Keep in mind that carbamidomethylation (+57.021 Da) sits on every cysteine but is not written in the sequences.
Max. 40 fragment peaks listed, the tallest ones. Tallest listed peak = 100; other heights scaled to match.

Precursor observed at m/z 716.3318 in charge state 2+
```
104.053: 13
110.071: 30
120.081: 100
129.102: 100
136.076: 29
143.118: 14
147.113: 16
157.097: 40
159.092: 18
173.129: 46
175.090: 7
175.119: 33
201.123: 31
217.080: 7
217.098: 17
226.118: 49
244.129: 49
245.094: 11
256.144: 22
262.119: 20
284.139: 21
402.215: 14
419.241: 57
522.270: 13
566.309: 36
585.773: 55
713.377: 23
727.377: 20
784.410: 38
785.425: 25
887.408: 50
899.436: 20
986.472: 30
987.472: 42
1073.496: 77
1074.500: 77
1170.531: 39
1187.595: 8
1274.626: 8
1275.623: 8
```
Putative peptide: FNPWCFELYR
Est. probability: 0.99
Other possibilities: n/a
Modifications: only the fixed ones; Calculated monoisotopic mass: 1430.6441 Da; Share of listed intensity explained: 40%; Cleavages seen: 5 of 9; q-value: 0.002; Species: Nematostella vectensis
Peak annotations: {"y1": 175.119, "y5": 727.377, "y6": 887.408, "y7": 1073.496, "y8": 1170.531, "y8(2+)": 585.773, "b2": 262.119, "b2-NH3": 245.094, "F immonium": 120.081, "Y immonium": 136.076, "W immonium": 159.092, "y7 13C": 1074.500}

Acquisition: The biological source of the sample is Nematostella vectensis. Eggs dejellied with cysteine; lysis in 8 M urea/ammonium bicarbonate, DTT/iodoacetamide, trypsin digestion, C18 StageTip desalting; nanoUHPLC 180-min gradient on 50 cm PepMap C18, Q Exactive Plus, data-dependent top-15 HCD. The peptides result from digestion with trypsin. The method of fragmentation was HCD.